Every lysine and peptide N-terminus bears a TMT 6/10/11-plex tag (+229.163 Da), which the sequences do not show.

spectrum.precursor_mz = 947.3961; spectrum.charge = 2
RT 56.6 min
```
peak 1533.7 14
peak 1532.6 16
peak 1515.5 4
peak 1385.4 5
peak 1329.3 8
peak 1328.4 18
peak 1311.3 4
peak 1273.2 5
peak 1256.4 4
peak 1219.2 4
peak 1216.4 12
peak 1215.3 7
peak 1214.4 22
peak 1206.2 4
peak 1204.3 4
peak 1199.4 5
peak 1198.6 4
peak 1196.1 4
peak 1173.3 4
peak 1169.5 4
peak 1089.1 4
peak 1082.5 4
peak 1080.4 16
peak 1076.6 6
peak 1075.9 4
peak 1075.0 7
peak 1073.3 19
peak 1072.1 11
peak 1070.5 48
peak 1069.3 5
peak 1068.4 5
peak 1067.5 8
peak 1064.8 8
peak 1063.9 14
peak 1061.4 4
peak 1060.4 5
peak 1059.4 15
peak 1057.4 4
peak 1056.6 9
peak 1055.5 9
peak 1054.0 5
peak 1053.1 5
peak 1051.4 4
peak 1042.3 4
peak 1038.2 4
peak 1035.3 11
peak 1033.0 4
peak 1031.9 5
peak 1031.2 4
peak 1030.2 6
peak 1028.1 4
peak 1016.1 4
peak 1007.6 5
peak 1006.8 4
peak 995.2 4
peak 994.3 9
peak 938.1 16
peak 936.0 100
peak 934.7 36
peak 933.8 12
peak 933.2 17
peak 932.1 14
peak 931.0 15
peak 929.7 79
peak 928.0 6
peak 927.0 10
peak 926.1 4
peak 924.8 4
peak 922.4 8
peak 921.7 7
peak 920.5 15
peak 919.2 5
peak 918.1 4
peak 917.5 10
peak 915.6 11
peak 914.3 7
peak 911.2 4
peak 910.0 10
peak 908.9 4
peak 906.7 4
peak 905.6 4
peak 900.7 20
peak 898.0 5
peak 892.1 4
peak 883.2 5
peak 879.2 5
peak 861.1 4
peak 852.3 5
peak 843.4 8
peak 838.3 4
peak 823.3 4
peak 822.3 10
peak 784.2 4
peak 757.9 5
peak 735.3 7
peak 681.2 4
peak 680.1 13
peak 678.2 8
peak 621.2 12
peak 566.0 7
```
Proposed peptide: GGGGYGGSGDGYNGFGNDG
Chance of being right: 0.99
Also possible: none found
Elemental formula: C76[13C]4H109N22[15N]O31 | Error: +0.6 ppm | Share of listed intensity explained: 24% | Bond coverage: 11 of 18 | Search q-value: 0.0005
Fragment ions: {"566.0": "y6+", "680.1": "y7+", "843.4": "y8+", "1072.1": "y11+", "1216.4": "y13+", "621.2": "b5+", "678.2": "b6+", "735.3": "b7+", "822.3": "b8+", "879.2": "b9+", "994.3": "b10+", "1051.4": "b11+", "1214.4": "b12+", "1328.4": "b13+", "1385.4": "b14+", "1532.6": "b15+", "883.2": "y9-NH3+", "1515.5": "b15-NH3+", "938.1": "prec-H2O++", "681.2": "y7+ isotope", "823.3": "b8+ isotope", "995.2": "b10+ isotope", "1215.3": "b12+ isotope", "1329.3": "b13+ isotope", "1533.7": "b15+ isotope"}

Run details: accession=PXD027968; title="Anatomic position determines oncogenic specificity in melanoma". organism=Homo sapiens. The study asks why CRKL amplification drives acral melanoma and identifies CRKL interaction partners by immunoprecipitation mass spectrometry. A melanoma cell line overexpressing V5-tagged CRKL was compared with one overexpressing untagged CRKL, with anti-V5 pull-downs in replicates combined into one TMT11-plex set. The sample: strain: WM3918; material: melanoma cells; genotype: CRKL overexpression; extract: anti-V5 immunoprecipitation; multiplexed groups: V5-tagged CRKL bait (6 replicates) and untagged CRKL control (5 replicates). Digested with trypsin. MS instrument: Orbitrap Fusion Lumos | fragmentation: CID. Fragments were measured at unit resolution, so match them within 0.5 m/z.